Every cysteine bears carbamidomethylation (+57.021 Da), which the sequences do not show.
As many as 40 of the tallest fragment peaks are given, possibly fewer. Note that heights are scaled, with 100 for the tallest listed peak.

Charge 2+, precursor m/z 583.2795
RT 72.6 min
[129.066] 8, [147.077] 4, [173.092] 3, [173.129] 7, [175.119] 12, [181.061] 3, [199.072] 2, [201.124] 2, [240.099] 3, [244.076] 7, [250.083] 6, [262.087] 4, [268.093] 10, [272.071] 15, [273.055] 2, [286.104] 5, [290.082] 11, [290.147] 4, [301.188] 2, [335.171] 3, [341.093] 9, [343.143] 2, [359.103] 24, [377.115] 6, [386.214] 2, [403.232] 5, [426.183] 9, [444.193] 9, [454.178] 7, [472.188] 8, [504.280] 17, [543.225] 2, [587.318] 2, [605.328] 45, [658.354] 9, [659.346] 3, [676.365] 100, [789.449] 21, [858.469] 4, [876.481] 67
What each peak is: 175.119 (y1 +R), 290.147 (y2 +D), 403.232 (y3 +L), 504.280 (y4 +T), 605.328 (y5 +T), 676.365 (y6 +A), 789.449 (y7 +I), 876.481 (y8 +S), 290.082 (b2 +EC), 377.115 (b3 +S), 587.318 (y5-18), 658.354 (y6-18), 858.469 (y8-18), 272.071 (b2-18), 359.103 (b3-18), 472.188 (b4-18), 543.225 (b5-18), 262.087 (a2), 173.092 (AT internal), 173.129 (SI-28 internal), 201.124 (SI internal)
Interpretation: ECSIATTLDR
Est. probability: 99%
Alternative assignments: none
Monoisotopic mass: 1164.5445 Da | Matched intensity: 79% | Taxon: Caenorhabditis elegans

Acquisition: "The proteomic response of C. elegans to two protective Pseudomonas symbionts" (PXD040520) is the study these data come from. Taxonomy: Caenorhabditis elegans. The enzyme used for digestion was trypsin. Mass spectrometer: Orbitrap Fusion Lumos. Fragmentation method: HCD.